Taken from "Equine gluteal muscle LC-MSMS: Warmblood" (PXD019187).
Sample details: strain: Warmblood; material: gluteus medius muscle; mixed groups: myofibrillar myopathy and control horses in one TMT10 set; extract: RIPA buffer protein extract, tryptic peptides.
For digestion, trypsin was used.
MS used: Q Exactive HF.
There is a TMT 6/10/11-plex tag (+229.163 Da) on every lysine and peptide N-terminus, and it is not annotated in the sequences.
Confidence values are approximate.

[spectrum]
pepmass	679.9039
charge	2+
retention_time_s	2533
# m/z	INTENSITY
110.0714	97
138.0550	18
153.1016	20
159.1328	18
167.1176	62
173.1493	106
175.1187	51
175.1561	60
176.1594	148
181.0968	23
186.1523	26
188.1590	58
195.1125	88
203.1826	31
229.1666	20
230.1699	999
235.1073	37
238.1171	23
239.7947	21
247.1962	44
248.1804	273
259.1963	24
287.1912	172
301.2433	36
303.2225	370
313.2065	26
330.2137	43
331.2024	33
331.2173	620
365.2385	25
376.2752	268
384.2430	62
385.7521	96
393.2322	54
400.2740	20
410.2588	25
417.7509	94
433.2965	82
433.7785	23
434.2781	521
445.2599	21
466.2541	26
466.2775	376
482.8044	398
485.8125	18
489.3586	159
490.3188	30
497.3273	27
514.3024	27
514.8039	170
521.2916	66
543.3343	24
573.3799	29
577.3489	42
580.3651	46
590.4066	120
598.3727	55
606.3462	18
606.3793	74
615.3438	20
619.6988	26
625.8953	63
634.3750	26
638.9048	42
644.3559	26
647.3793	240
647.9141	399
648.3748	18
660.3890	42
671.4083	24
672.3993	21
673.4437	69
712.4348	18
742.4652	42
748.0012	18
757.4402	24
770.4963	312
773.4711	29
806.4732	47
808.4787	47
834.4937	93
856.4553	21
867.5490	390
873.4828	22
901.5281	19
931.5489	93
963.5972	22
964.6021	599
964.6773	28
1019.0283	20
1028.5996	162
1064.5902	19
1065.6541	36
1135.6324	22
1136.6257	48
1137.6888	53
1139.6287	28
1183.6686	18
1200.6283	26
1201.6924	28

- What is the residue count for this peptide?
  It has 8 residues.

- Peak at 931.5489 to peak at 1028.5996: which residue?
  gap=97.0507; residue=proline (P); residue mass=97.0528

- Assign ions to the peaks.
  376.2752 y1 +K
489.3586 y2 +L
590.4066 y3 +T
834.4937 y5 +PM(ox)
417.7509 y5^2+
931.5489 y6 +P
466.2775 y6^2+
1028.5996 y7 +P
514.8039 y7^2+
331.2173 b1 +T
573.3799 y3-NH3
673.4437 y4-CH4SO
770.4963 y5-CH4SO
385.7521 y5-CH4SO^2+
867.5490 y6-CH4SO
434.2781 y6-CH4SO^2+
964.6021 y7-CH4SO
482.8044 y7-CH4SO^2+
410.2588 b2-H2O
303.2225 a1
400.2740 a2
497.3273 a3
647.9141 parent-CH4SO^2+
230.1699 tag ion

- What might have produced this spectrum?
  {"TPPPM(ox)TLK": "99%"}

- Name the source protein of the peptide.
  Synaptopodin 2-like protein (SYNPO2L, F7DZH1), residues 762 to 769.

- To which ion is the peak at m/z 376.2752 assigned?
  mz=376.2752; ion=y1; description=the last residue (K), charge 1+